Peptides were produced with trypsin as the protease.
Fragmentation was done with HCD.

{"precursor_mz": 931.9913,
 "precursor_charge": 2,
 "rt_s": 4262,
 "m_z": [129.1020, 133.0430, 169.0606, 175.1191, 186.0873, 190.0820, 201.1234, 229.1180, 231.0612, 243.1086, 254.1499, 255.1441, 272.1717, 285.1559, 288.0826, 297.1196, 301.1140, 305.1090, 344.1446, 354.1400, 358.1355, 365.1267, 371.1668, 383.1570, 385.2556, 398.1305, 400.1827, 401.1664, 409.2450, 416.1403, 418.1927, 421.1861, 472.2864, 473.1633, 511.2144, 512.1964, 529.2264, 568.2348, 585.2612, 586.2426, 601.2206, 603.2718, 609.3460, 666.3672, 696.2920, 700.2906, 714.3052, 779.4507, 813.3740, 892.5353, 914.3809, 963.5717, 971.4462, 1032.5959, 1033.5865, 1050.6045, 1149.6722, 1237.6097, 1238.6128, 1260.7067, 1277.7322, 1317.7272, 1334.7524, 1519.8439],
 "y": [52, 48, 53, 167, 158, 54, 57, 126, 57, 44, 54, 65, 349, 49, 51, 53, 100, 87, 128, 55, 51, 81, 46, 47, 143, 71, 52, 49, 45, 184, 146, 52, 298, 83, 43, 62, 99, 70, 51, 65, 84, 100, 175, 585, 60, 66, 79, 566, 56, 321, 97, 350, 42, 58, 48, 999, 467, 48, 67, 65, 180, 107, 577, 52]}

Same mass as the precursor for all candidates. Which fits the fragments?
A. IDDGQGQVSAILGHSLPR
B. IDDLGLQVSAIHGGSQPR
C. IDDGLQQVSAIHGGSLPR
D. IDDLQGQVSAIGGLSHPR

The answer is A, IDDGQGQVSAILGHSLPR. Count of matched b and y ions: 22 for A, 5 for B, 8 for C and 7 for D.

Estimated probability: 99%
Annotated peaks: 175.12 = y1; 272.17 = y2; 385.26 = y3; 472.29 = y4; 609.35 = y5; 666.37 = y6; 779.45 = y7; 892.54 = y8; 963.57 = y9; 1050.60 = y10; 1149.67 = y11; 1277.73 = y12; 1334.75 = y13; 1519.84 = y15; 229.12 = b2; 344.14 = b3; 401.17 = b4; 529.23 = b5; 586.24 = b6; 714.31 = b7; 813.37 = b8; 971.45 = b10; 255.14 = y2-17; 1032.60 = y10-18; 1033.59 = y10-17; 1260.71 = y12-17; 1317.73 = y13-17; 383.16 = b4-18; 511.21 = b5-18; 512.20 = b5-17; 568.23 = b6-18; 696.29 = b7-18; 1237.61 = b13-17; 201.12 = a2; 186.09 = int GQ; 231.06 = int DD; 243.11 = int GQG; 285.16 = int GQV; 288.08 = int DDG; 301.11 = int DGQ; 358.14 = int DGQG; 371.17 = int GQGQ; 416.14 = int DDGQ; 1238.61 = b13-17 iso1